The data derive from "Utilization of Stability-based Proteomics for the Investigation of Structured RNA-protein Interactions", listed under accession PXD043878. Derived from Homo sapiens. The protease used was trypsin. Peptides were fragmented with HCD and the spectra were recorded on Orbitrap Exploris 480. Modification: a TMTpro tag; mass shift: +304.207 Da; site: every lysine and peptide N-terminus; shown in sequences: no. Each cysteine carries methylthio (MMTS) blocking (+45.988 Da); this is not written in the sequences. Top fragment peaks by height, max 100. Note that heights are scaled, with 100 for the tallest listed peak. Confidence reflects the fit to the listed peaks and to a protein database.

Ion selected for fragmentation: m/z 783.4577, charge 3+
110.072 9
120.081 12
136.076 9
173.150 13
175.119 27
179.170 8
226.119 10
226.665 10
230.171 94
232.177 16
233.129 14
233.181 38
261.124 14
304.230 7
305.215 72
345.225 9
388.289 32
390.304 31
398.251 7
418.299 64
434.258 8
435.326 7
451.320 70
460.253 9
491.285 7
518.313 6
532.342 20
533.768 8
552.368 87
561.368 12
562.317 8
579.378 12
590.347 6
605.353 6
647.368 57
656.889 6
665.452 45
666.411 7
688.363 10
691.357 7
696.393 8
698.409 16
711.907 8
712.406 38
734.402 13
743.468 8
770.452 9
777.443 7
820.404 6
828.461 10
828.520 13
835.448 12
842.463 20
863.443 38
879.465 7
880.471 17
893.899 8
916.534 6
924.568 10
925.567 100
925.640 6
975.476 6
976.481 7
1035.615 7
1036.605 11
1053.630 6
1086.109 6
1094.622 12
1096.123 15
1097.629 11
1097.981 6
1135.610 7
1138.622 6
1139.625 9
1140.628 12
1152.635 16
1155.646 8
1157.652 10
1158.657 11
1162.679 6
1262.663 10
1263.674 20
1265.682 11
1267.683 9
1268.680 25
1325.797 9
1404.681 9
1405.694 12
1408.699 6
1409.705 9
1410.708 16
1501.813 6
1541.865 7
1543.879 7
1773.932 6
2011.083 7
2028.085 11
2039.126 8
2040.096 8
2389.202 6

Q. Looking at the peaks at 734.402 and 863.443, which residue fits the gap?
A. The spacing comes out at 129.041. That corresponds to glutamate (E), residue mass 129.043.

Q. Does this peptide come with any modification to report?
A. Negative.

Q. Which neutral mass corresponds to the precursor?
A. A neutral mass of 2347.351 Da follows from (m/z − 1.00728) × 3.

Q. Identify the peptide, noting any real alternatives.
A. LNDSEKQPYITK
Estimated probability: 99%

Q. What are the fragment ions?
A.
451.320 → y1
552.368 → y2
665.452 → y3
828.520 → y4
925.567 → y5
1053.630 → y6
743.468 → y7++
418.299 → b1
532.342 → b2
647.368 → b3
734.402 → b4
863.443 → b5
712.406 → b7++
842.463 → b9++
1035.615 → y6-H2O
1036.605 → y6-NH3
518.313 → y6-H2O++
390.304 → a1
835.448 → a5
777.443 → int(SEKQ)
136.076 → imm Y
305.215 → cleaved tag

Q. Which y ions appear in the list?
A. y1, y2, y3, y4, y5, y6 and y7.